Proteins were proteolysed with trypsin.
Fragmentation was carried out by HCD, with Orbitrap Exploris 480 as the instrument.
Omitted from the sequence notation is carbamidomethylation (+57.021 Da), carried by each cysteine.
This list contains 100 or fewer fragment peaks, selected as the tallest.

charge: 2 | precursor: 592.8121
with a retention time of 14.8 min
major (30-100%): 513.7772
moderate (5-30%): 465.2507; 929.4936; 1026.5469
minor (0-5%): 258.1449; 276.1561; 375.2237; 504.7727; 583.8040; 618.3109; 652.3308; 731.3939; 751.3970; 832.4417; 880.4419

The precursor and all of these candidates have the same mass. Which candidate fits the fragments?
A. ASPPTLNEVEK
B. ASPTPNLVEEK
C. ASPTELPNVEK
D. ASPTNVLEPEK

A fits best. b and y ions with a match: 9 for A, 6 for B, 6 for C and 5 for D.

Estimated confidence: 99%
Ions assigned:
276.16 y2 +EK
375.22 y3 +V
618.31 y5 +NE
731.39 y6 +L
832.44 y7 +T
929.49 y8 +P
465.25 y8 2+
1026.55 y9 +P
513.78 y9 2+
258.14 y2-H2O
504.77 y9-H2O 2+
583.80 prec-H2O 2+
652.33 PPTLNE internal